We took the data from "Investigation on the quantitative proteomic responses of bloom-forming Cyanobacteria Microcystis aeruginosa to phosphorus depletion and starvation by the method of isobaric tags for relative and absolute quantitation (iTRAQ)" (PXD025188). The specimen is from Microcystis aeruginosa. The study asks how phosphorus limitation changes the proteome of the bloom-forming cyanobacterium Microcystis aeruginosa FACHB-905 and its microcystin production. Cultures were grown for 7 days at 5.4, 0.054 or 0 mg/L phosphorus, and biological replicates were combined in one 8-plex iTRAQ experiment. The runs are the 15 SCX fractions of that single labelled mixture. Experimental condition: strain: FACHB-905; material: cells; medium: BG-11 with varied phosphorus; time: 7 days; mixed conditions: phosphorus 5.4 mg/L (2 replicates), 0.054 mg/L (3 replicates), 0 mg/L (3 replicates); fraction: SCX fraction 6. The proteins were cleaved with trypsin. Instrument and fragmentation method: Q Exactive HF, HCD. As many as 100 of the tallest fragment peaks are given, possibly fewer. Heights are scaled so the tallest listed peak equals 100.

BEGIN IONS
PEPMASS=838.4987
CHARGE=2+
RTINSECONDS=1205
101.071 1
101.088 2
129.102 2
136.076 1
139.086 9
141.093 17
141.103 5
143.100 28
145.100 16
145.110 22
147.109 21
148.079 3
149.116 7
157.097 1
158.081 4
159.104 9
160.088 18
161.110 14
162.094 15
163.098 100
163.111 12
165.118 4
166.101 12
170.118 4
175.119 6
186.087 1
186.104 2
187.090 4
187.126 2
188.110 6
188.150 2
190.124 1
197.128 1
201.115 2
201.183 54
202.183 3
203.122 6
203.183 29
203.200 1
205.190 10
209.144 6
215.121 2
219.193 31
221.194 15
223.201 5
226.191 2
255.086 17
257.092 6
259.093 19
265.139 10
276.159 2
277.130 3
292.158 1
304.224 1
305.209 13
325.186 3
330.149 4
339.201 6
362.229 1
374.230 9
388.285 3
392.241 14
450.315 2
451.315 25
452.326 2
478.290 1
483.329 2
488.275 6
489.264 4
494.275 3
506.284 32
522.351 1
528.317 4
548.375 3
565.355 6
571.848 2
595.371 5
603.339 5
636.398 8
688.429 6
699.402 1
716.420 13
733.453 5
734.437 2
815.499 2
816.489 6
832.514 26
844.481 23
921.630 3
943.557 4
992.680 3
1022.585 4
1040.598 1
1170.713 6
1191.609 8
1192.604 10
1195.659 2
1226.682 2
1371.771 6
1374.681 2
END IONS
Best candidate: [iTRAQ8plex]-SNPLQPVANK[iTRAQ8plex] (0.99)
Modifications: an iTRAQ 8-plex tag on the N-terminus and an iTRAQ 8-plex tag on K10
Monoisotopic mass: 1674.9878 Da
Mass error: -3.0 ppm
Intensity explained: 25%
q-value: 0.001
From protein: Cytoskeleton protein RodZ-like C-terminal domain-containing protein (MAE_37380, B0JNY0)
Location: 161-170
Protein's organism: Microcystis aeruginosa
Neutral mass: 1674.983 Da
Assignments: 451.315 -> y1 | 565.355 -> y2 | 636.398 -> y3 | 832.514 -> y5 | 1170.713 -> y8 | 392.241 -> b1 | 506.284 -> b2 | 603.339 -> b3 | 716.420 -> b4 | 844.481 -> b5 | 1040.598 -> b7 | 815.499 -> y5-NH3 | 943.557 -> y6-NH3 | 488.275 -> b2-H2O | 489.264 -> b2-NH3 | 699.402 -> b4-NH3 | 1022.585 -> b7-H2O | 478.290 -> a2 | 688.429 -> a4 | 816.489 -> a5 | 325.186 -> internal NPL | 339.201 -> internal PLQ | 101.071 -> Q immonium | 305.209 -> intact tag